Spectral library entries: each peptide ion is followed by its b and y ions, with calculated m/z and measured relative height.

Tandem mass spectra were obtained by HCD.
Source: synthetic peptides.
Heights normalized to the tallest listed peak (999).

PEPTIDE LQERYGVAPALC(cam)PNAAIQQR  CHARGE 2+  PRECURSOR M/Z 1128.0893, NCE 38
175.1190(823) y1
242.1499(603) b2
303.1775(196) y2
371.1925(160) b3
431.2361(277) y3
527.2936(547) b4
543.2905(87) b10^2
544.3202(160) y4
599.8326(82) b11^2
615.3573(161) y5
669.8510(30) y12^2
679.8479(31) b12^2
686.3944(205) y6
690.3569(109) b5
705.3695(26) y13^2
747.3784(94) b6
783.4145(151) y15^2
785.3958(29) b14^2
800.4373(34) y7
820.9143(33) b15^2
846.4468(354) b7
897.4901(757) y8
917.4839(698) b8
942.9967(337) y17^2
1007.5180(87) y18^2
1057.5208(427) y9
1071.5472(34) y19^2
1085.5739(241) b10
1198.6578(358) b11
1241.6420(155) y11
1338.6947(999) y12
1358.6885(320) b12
1409.7318(431) y13
1565.8217(157) y15
1569.7842(71) b14
1711.8584(29) b16
1728.8850(82) y16

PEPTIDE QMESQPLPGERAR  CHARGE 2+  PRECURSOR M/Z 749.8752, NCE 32
175.1190(603) y1
260.1064(217) b2
389.1489(286) b3
402.2572(295) y3
448.2591(585) y8^2
555.8044(862) y10^2
620.3256(351) y11^2
662.8193(279) b12^2
685.3740(999) y6
895.5108(835) y8

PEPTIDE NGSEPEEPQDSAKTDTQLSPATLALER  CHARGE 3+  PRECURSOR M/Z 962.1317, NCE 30
172.0717(278) b2
175.1190(110) y1
259.1037(175) b3
304.1616(39) y2
388.1463(211) b4
417.2456(50) y3
435.7558(116) y8^2
479.2718(36) y9^2
485.1991(21) b5
488.2827(92) y4
601.3668(50) y5
614.2416(32) b6
702.4145(112) y6
743.2842(137) b7
758.4043(9) y14^2
773.4516(67) y7
822.4518(47) y15^2
843.8581(8) b16^2
857.9703(23) y16^2
870.5043(999) y8
901.4863(85) y17^2
957.5364(744) y9
958.9998(54) y18^2
964.4294(37) b18^2
968.3956(13) b9
1007.9454(12) b19^2
1023.0291(12) y19^2
1070.6205(288) y10
1071.5555(979) y20^2
1136.0768(113) y21^2
1198.6790(72) y11
1200.5980(74) y22^2
1249.1245(855) y23^2
1299.7267(130) y12
1313.6458(48) y24^2
1357.1617(19) y25^2
1414.7537(82) y13
1515.8013(113) y14
1643.8962(24) y15
1801.9655(24) y17